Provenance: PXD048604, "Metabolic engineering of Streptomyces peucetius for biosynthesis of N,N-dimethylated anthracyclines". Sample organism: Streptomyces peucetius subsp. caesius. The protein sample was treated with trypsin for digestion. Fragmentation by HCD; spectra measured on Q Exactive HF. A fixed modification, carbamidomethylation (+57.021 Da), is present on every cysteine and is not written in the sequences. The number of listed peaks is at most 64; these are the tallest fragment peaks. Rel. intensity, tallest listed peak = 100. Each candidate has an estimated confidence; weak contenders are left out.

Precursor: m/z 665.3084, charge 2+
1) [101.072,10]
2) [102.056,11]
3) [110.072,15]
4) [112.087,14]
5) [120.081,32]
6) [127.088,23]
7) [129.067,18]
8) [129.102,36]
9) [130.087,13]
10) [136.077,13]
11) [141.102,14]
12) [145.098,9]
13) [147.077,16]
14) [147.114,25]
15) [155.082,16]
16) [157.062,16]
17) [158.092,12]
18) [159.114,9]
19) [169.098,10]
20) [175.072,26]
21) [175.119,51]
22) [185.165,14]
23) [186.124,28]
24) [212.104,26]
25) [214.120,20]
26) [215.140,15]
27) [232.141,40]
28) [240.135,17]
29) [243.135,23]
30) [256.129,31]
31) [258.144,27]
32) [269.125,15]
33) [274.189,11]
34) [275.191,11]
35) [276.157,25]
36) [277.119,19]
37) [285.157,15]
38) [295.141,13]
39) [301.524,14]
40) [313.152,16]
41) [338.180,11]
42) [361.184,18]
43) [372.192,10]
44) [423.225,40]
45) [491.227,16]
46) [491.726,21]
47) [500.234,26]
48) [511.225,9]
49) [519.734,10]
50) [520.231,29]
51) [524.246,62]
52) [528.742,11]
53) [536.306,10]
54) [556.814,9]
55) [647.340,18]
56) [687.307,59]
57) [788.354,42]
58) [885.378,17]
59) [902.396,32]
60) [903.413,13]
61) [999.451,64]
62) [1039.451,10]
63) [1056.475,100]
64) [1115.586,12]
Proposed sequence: SSVGPNTYYEGR
Estimated confidence: near certain
Elemental formula: C57H84N16O21 | Calculated monoisotopic mass: 1328.5997 Da | Backbone bonds with an ion: 10 of 11 | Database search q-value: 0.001 | Neutral mass: 1328.602 Da | Order not shown by the fragments: none
Peak annotations: 175.119 is y(1), 232.141 is y(2), 361.184 is y(3), 524.246 is y(4), 687.307 is y(5), 788.354 is y(6), 902.396 is y(7), 999.451 is y(8), 500.234 is y(8)++, 1056.475 is y(9), 528.742 is y(9)++, 175.072 is b(2), 158.092 is y(1)-NH3, 885.378 is y(7)-NH3, 491.227 is y(8)-H2O++, 491.726 is y(8)-NH3++, 1039.451 is y(9)-NH3, 519.734 is y(9)-H2O++, 520.231 is y(9)-NH3++, 157.062 is b(2)-H2O, 256.129 is b(3)-H2O, 313.152 is b(4)-H2O, 147.077 is a(2), 127.088 is int. GP-CO, 155.082 is int. GP, 212.104 is int. PN, 269.125 is int. GPN, 102.056 is immonium E, 112.087 is immonium R-NH3, 136.077 is immonium Y